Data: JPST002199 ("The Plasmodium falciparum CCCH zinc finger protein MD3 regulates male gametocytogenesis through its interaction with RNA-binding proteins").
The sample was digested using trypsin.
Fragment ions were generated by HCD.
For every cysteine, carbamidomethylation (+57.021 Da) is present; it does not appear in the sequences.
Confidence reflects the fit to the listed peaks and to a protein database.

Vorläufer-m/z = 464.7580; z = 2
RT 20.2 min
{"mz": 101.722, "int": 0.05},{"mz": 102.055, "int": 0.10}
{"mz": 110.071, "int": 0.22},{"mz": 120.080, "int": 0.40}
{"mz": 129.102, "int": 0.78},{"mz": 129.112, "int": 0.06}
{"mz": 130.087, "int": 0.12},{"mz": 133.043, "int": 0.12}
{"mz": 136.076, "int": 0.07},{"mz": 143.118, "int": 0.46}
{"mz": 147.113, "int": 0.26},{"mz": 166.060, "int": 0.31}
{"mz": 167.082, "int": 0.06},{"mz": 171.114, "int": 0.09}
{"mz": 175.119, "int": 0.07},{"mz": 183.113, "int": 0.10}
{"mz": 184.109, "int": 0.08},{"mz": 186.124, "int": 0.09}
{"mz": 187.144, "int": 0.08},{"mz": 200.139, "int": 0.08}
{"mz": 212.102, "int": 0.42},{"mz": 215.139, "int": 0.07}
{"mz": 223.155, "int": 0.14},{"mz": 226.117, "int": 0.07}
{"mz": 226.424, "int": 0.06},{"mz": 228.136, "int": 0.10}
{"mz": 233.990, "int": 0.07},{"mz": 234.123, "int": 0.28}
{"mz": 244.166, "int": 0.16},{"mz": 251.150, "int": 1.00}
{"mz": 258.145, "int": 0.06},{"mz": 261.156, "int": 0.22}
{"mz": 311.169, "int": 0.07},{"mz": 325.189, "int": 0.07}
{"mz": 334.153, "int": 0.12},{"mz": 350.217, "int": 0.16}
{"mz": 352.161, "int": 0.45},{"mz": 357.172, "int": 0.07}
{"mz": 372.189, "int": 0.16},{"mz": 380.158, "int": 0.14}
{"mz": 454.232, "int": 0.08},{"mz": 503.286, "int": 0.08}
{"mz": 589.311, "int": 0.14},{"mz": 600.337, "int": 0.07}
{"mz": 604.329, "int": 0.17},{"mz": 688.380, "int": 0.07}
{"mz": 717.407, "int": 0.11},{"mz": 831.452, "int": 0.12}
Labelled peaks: 147.11 = y(1) | 261.16 = y(2) | 503.29 = y(4) | 604.33 = y(5) | 717.41 = y(6) | 831.45 = y(7) | 212.10 = b(2) | 325.19 = b(3) | 129.10 = y(1)-H2O | 130.09 = y(1)-NH3 | 372.19 = y(3)-H2O | 184.11 = a(2) | 102.06 = E immonium
Proposed peptide: PNITIENK
Probability correct: 99%
Modifications: none
Formula: C40H69N11O14
Calculated mass: 927.5025 Da
Matched intensity: 32%
Stretches of unproven order: I5-E6